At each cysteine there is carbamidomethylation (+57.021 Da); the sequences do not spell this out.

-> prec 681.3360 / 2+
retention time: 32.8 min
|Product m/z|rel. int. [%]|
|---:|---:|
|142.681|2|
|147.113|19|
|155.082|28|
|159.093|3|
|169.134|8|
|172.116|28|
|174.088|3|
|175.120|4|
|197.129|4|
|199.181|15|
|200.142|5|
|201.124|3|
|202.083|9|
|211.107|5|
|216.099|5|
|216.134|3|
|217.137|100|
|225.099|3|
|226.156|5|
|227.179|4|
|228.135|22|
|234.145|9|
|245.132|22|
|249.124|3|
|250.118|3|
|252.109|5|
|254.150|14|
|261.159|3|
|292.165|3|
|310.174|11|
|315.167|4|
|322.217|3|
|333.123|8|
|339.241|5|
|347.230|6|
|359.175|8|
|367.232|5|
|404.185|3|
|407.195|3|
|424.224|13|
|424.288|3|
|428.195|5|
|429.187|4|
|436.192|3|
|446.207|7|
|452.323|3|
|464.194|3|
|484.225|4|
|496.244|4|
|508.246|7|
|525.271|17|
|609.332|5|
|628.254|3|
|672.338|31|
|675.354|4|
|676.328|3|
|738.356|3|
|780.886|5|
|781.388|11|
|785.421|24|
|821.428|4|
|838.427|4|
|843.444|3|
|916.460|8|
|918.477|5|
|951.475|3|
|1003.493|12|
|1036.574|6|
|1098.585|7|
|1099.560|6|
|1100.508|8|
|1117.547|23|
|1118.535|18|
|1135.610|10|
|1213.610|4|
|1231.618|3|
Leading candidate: MLNSMIFTNYK
Confidence in the match: 99%
Close rivals: n/a
Elemental formula: C61H96N14O17S2
Theoretical neutral mass: 1360.6519 Da
Mass error: +4.0 ppm
Explained intensity: 53%
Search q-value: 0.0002
Order not shown by the fragments: M1-L2
Assignments:
mz,ion
147.11,y1+
174.09,NS-CO internal
200.14,LN-CO internal
202.08,NS internal
216.10,TN internal
217.14,a2+
228.14,LN internal
245.13,b2+
249.12,FT internal
261.16,IF internal
292.17,y2-H2O+
310.17,y2+
315.17,LNS internal
333.12,NSM internal
359.18,b3+
407.20,y3-NH3+
424.22,y3+
428.20,b4-H2O+
446.21,b4+
508.25,y4-NH3+
525.27,y4+
672.34,y5+
785.42,y6+
916.46,y7+
1003.49,y8+
1100.51,y9-NH3+

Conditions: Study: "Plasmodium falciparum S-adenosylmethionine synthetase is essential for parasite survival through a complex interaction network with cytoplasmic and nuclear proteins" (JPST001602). The protein sample was treated with trypsin for digestion. Tandem mass spectra were obtained by HCD.